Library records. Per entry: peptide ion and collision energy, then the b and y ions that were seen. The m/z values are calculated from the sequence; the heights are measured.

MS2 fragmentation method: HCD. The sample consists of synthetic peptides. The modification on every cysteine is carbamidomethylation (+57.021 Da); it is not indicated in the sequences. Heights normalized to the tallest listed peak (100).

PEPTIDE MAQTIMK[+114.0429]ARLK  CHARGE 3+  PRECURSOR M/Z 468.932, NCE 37
[147.113,22] (y1)
[203.085,12] (b2)
[260.197,6] (y2)
[331.143,6] (b3)
[365.240,5] (y5 2+)
[416.298,15] (y3)
[430.760,20] (y6 2+)
[487.335,47] (y4)
[537.826,13] (y8 2+)
[637.374,5] (y10 2+)
[729.473,52] (y5)
[860.513,100] (y6)
[973.598,36] (y7)
[1074.645,39] (y8)

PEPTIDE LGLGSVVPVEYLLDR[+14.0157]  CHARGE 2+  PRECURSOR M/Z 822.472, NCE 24
[189.135,1] (y1)
[284.197,1] (b3)
[341.218,2] (b4)
[428.250,2] (b5)
[509.782,2] (y8 2+)
[527.319,14] (b6)
[559.316,2] (y9 2+)
[626.387,26] (b7)
[680.877,3] (y12 2+)
[737.419,4] (y13 2+)
[1018.557,100] (y8)
[1117.625,62] (y9)
[1216.694,9] (y10)
[1303.726,6] (y11)
[1360.747,5] (y12)

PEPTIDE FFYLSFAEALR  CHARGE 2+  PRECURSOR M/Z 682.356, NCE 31
[175.119,6] (y1)
[288.203,2] (y2)
[295.144,69] (b2)
[359.240,7] (y3)
[458.207,26] (b3)
[488.283,9] (y4)
[559.320,17] (y5)
[571.292,1] (b4)
[658.324,1] (b5)
[706.388,30] (y6)
[793.420,100] (y7)
[906.504,52] (y8)
[1069.568,68] (y9)
[1216.636,6] (y10)

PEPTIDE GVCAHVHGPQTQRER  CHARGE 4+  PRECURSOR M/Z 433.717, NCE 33
[157.097,10] (b2)
[175.119,20] (y1)
[304.162,4] (y2)
[305.498,1] (y7 3+)
[317.128,1] (b3)
[370.192,7] (y9 3+)
[409.217,2] (y6 2+)
[448.901,32] (y11 3+)
[457.744,16] (y7 2+)
[472.580,11] (y12 3+)
[486.254,57] (y8 2+)
[519.916,6] (b14 3+)
[525.923,42] (y13 3+)
[554.784,100] (y9 2+)
[604.318,54] (y10 2+)
[672.848,28] (y11 2+)
[708.366,3] (y12 2+)
[914.480,2] (y7)
[971.502,4] (y8)

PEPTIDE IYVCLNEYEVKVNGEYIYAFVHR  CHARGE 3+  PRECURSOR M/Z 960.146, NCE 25
[175.119,20] (y1)
[277.155,100] (b2)
[312.178,9] (y2)
[376.223,20] (b3)
[453.253,6] (y7 2+)
[536.254,18] (b4)
[558.315,12] (y4)
[629.352,18] (y5)
[649.338,13] (b5)
[763.381,6] (b6)
[792.415,50] (y6)
[798.420,30] (y13 2+)
[847.954,21] (y14 2+)
[892.423,9] (b7)
[905.499,20] (y7)
[905.938,9] (b15 2+)
[912.476,20] (y15 2+)
[987.469,15] (b16 2+)
[994.007,32] (y16 2+)
[1058.529,26] (y17 2+)
[1068.562,15] (y8)
[1115.550,56] (y18 2+)
[1125.543,6] (b18 2+)
[1161.062,6] (b19 2+)
[1172.092,32] (y19 2+)
[1252.107,59] (y20 2+)
[1254.627,13] (y10)
[1283.598,9] (b10)
[1301.642,57] (y21 2+)
[1383.173,6] (y22 2+)
[1467.738,6] (y12)

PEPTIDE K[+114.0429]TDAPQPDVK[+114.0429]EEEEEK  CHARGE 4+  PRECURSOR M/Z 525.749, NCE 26
[276.155,2] (y2)
[314.158,5] (b5 2+)
[378.188,7] (b6 2+)
[405.198,1] (y3)
[449.209,5] (y10 3+)
[459.220,4] (b3)
[517.735,1] (y7 2+)
[524.246,5] (y12 3+)
[530.257,34] (b4)
[534.241,2] (y4)
[567.270,3] (y8 2+)
[624.783,1] (y9 2+)
[627.310,8] (b5)
[663.283,2] (y5)
[673.310,100] (y10 2+)
[755.368,4] (b6)
[785.865,3] (y12 2+)
[792.326,3] (y6)
[1034.464,2] (y7)